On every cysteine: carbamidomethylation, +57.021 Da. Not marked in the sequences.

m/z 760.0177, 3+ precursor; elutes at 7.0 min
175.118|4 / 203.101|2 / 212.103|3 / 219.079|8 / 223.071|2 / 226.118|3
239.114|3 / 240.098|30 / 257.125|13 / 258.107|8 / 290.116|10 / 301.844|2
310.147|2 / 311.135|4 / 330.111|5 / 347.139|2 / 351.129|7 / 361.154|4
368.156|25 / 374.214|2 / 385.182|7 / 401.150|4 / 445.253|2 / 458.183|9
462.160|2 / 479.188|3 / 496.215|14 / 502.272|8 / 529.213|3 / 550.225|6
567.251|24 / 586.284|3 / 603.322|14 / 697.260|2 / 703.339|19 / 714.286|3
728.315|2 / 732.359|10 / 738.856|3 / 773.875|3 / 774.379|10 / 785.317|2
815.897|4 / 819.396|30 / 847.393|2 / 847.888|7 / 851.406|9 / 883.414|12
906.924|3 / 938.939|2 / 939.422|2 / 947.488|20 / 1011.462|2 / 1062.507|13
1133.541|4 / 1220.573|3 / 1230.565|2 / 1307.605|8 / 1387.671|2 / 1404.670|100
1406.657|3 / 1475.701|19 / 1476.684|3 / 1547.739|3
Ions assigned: [(175.12, "y1 +R"), (374.21, "y4 +GAA"), (445.25, "y5 +A"), (502.27, "y6 +G"), (603.32, "y7 +T"), (732.36, "y8 +E"), (819.40, "y9 +S"), (947.49, "y10 +K"), (1062.51, "y11 +D"), (1133.54, "y12 +A"), (1220.57, "y13 +S"), (1307.61, "y14 +S"), (1404.67, "y15 +P"), (1475.70, "y16 +A"), (773.88, "y17^2 +A"), (847.39, "y18^2 +M[+15.9949]"), (258.11, "b2 +EQ"), (586.28, "y7-17"), (240.10, "b2-18"), (368.16, "b3-18"), (496.22, "b4-18"), (567.25, "b5-18"), (714.29, "b6-18"), (785.32, "b7-18"), (219.08, "int AM[+15.9949]"), (257.13, "int QQ"), (290.12, "int AM[+15.9949]A"), (347.14, "int QAM[+15.9949]"), (361.15, "int AM[+15.9949]AA"), (385.18, "int QQQ")]
Best match: EQQQAM[+15.9949]AAPSSADKSETGAGAAR (99%)
Theoretical neutral mass: 2277.0292 Da | Bonds covered: 17 of 22 | Source protein: Pre-mRNA-splicing factor SLU7 (SMACR_05395, A0A8S8ZJ51) | Residues: 70-92 | Observed mass: 2277.031 Da | Order taken from the database: E1-Q2, Q3-A5, G20-A22

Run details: Taxonomy: Sordaria macrospora. Recorded for this sample: strain: R19027 (wild type); genotype: wild type; genome: PRJNA391581; material: mycelium; time: 7 days; medium: BMM liquid medium; method: trypsin digestion, pH 8. Protease used: trypsin.